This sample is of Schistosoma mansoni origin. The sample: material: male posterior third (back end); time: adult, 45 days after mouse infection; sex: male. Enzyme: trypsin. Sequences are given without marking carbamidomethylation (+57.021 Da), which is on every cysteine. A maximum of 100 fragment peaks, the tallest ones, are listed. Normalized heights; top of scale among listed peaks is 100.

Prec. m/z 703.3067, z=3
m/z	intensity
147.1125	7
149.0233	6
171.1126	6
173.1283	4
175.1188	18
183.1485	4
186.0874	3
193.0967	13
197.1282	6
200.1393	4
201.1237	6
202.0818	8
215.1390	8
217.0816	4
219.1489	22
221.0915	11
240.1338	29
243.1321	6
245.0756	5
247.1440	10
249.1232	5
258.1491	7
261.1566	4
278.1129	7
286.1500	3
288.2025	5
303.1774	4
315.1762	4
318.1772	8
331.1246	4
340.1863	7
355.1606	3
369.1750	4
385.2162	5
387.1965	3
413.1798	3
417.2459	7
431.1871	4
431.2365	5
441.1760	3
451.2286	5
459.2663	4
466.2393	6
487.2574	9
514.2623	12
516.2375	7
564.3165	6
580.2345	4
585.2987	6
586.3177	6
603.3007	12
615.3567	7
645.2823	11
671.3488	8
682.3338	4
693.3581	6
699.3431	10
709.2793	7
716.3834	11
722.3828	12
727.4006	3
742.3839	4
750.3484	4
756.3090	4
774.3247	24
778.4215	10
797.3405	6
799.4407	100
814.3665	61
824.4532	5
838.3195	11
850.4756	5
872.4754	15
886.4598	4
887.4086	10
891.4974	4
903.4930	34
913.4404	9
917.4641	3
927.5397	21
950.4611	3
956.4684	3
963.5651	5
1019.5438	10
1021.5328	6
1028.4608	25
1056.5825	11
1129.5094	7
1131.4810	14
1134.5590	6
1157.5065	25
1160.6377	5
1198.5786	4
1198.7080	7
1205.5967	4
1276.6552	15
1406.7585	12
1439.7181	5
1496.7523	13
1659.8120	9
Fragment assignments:
175.1188  y1 +R
580.2345  y4 +EEM(ox)
709.2793  y5 +E
838.3195  y6 +E
286.1500  b2 +RE
385.2162  b3 +V
514.2623  b4 +E
585.2987  b5 +A
699.3431  b6 +N
814.3665  b7 +D
913.4404  b8 +V
1028.4608  b9 +D
1157.5065  b10 +E
387.1965  y3-CH4SO
516.2375  y4-CH4SO
645.2823  y5-CH4SO
774.3247  y6-CH4SO
887.4086  y7-CH4SO
1131.4810  y9-CH4SO
249.1232  b4-NH3++
797.3405  b7-NH3
671.3488  a6
1129.5094  a10
Interpretation: REVEANDVDEIEEEEM(ox)R (99%)
Modifications: oxidation on M16 | Elemental formula: C83H134N24O38S | Precursor mass error: -1.4 ppm | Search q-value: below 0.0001 | From protein: Cofilin, actophorin, putative (G4LX89) | Residues: 115-131 | Precursor neutral mass: 2106.898 Da | Order not shown by the fragments: R1-E2, E14-M16
Likely co-fragmented peptide: SNADFGVIHYAGR/2 at m/z 703.84, with b2 202.0818, y3 303.1774, y4 466.2393, y5 603.3007, y6 716.3834, y8 872.4754, y9 1019.5438, y10 1134.5590, y11 1205.5967